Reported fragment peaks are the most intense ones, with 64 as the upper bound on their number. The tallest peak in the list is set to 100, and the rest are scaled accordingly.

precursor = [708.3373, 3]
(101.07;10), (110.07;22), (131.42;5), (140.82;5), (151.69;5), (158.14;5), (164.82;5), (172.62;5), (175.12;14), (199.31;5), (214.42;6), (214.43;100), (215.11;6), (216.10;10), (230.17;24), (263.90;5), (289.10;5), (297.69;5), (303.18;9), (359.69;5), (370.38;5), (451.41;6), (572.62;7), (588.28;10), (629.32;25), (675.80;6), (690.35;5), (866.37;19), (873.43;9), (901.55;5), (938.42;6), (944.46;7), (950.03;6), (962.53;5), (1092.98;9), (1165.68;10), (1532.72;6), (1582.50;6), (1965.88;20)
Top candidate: (tmt)-GGDEYDNHC(cam)GK(tmt)EQR [90%]
Mods: a TMT 6/10/11-plex tag on the N-terminus, carbamidomethylation on C9 and a TMT 6/10/11-plex tag on K11; Mass error: -0.1 ppm; Share of listed intensity explained: 31%; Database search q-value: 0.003; Protein's organism: Homo sapiens; Observed mass: 2121.990 Da; Order not shown by the fragments: G1-E4, Y5-D6, N7-E12
Ions assigned: y1 +R (175.12); y2 +Q (303.18); y8++ (629.32); b4 (588.28); b6 +YD (866.37); Q immonium (101.07); H immonium (110.07); intact tag (230.17)

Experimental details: Sample origin: Homo sapiens. The sample: strain: iPSC line with NKX2-1 GFP and SFTPC tdTomato reporters; material: iPSC-derived alveolar epithelial type 2 cells; genotype: doxycycline-inducible KRAS G12D in AAVS1; extract: whole proteome; tmt mix: doxycycline vs vehicle. Proteins were cut into peptides with trypsin. The peptides were measured on Q Exactive HF-X. Peaks come from MaxQuant's processed lists, in which most multiply charged fragments are given as 1+.